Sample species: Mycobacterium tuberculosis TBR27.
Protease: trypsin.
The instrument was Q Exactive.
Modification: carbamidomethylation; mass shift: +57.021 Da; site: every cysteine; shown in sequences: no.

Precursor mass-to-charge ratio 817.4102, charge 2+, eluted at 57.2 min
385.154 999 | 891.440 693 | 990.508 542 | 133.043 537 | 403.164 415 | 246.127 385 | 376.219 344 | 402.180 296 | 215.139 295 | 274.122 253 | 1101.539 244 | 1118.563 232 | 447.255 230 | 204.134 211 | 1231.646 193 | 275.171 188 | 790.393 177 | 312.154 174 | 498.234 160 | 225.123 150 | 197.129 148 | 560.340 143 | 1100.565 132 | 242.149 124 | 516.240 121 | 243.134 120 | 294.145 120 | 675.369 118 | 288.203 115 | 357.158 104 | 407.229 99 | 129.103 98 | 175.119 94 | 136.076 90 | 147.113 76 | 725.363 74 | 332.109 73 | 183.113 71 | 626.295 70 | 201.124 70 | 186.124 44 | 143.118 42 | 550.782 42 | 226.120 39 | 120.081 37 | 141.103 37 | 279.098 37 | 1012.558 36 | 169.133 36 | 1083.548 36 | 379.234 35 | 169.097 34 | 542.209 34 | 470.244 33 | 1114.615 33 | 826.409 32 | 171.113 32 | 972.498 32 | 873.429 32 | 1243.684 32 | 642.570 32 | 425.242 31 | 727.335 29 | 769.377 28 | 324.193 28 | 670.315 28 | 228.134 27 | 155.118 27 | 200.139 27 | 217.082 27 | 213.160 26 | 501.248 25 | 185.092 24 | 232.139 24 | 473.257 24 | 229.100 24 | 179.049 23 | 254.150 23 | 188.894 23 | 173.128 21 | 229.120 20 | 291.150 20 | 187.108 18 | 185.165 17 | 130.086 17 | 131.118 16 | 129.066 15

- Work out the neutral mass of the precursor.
  In daltons, 1632.806, from (m/z − 1.00728) × 2.

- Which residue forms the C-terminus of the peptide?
  K = lysine.

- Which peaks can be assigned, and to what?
  129.07 AG internal
129.10 y(1)-H2O
130.09 y(1)-NH3
133.04 Imm-C(cam)
147.11 y(1)
173.13 VT-CO internal
183.11 VT-H2O internal
186.12 y(2)-H2O
187.11 y(2)-NH3
200.14 QV-CO internal
201.12 VT internal
204.13 y(2)
215.14 a(2)
217.08 TD internal
225.12 b(2)-H2O
228.13 QV internal
229.12 DL internal
242.15 LQ internal
243.13 b(2)
246.13 LC-CO internal
274.12 LC internal
275.17 y(3)
332.11 TDD internal
376.22 y(4)
385.15 b(3)-H2O
402.18 CLQ internal
403.16 b(3)
447.26 y(5)
498.23 b(4)-H2O
501.25 CLQV internal
550.78 y(11)-H2O++
560.34 y(6)
626.30 b(5)-H2O
675.37 y(7)
725.36 b(6)-H2O
790.39 y(8)
826.41 b(7)-H2O
873.43 y(9)-H2O
891.44 y(9)
972.50 y(10)-H2O
990.51 y(10)
1100.57 y(11)-H2O
1101.54 y(11)-NH3
1118.56 y(11)
1231.65 y(12)

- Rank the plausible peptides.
  - ELCLQVTDDLATAGK 99%

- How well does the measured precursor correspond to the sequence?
  Theoretical m/z 817.4087; mass error +1.8 ppm.